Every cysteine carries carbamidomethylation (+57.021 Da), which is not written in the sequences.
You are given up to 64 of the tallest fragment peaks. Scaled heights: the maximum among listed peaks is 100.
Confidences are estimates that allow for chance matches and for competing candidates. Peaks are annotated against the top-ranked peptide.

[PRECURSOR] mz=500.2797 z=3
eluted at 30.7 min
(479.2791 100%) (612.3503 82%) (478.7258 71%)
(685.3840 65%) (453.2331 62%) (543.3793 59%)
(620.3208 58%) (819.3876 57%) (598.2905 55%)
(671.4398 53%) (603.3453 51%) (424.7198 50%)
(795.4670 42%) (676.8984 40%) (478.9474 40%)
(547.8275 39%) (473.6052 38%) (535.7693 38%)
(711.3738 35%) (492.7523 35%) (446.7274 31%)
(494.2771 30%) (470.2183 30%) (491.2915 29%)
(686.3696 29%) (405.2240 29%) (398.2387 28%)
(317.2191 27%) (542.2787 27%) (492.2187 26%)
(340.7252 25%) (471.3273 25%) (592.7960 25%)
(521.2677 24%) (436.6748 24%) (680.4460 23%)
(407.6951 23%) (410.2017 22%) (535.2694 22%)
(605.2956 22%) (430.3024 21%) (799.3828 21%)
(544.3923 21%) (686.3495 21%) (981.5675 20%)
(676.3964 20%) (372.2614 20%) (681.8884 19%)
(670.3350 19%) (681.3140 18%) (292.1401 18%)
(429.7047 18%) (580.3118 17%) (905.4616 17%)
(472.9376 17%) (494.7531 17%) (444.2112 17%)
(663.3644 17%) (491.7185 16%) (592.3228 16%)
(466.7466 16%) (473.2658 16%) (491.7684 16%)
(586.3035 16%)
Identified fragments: y3+ +GIK = 317.22, y4+ +L = 430.30, y5+ +L = 543.38, y6+ +H = 680.45, y6++ = 340.73, y7+ +D = 795.47, y7++ = 398.24, y9+ +SV = 981.57, y9++ = 491.29, y10++ +L = 547.83, y11++ +E = 612.35, y12++ +K = 676.40, b5+ = 605.30, b7+ +VD = 819.39, b7++ = 410.20, b8++ +H = 478.73, b9++ +L = 535.27, b11++ +LG = 620.32, y11-H2O++ = 603.35, b6-H2O+ = 686.35, b8-NH3++ = 470.22, prec-CH4SO+++ = 478.95, prec-H2O+++ = 494.28
Possible peptides:
  M[Oxidation]KELSVDHLLGIK	0.99
Mods: oxidation on M1
Theoretical neutral mass: 1497.8225 Da
Error: -3.5 ppm
Matched intensity: 41%
Backbone bonds with an ion: 11 of 12
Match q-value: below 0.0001
Source protein: Aspartate carbamoyltransferase (pyrB, A0ABY0LSF1)
Protein positions: 1-13
Precursor neutral mass: 1497.817 Da
Order not shown by the fragments: I12-K13

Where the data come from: The biological source of the sample is Flavobacterium sp. F52. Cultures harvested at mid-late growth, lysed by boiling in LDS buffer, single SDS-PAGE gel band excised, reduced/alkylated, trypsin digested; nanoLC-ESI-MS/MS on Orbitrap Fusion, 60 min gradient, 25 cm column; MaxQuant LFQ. Sample conditions: strain: DSM2064 (UW101); material: whole cells; medium: minimal A medium with glucose. Enzyme used for proteolysis: trypsin. Acquired on Orbitrap Fusion.